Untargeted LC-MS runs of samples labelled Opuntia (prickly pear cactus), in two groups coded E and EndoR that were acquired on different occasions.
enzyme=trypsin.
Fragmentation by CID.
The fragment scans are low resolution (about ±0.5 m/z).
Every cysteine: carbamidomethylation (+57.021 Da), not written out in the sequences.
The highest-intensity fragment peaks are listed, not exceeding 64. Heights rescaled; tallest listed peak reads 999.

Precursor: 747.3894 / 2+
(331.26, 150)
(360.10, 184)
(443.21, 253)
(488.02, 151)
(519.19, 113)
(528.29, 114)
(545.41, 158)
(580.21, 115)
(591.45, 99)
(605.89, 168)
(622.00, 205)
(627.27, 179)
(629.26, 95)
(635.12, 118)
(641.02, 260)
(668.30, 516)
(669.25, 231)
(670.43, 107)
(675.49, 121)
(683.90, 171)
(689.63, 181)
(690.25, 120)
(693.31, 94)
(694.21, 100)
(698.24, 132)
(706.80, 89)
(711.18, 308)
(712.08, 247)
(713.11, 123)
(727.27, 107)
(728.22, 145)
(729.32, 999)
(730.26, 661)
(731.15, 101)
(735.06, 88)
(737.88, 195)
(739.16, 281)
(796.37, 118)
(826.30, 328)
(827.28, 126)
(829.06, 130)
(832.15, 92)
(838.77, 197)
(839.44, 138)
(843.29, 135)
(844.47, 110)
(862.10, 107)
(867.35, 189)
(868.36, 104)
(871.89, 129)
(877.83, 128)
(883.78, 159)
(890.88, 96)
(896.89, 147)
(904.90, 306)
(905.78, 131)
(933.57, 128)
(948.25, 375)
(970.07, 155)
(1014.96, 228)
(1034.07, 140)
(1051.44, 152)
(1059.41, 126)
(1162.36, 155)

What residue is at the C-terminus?
Residue: lysine (K).

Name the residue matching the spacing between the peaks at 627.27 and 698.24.
A difference of 70.97 is observed; it matches alanine (A), residue mass 71.04.

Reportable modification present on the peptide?
The answer is no.

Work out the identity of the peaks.
443.21,y4
668.30,y6
796.37,y7
867.35,y8
519.19,y10^2
641.02,y13^2
528.29,b7
627.27,b8
698.24,b9
826.30,b10
1051.44,b12
669.25,y6 iso1
827.28,b10 iso1
868.36,y8 iso1

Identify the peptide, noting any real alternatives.
GGVGADAVAQPQPAQK
Estimated confidence: 0.99
Runners-up: none close

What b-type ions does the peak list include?
b7, b8, b9, b10 and b12.

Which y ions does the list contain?
y4, y6, y7, y8, y10 and y13.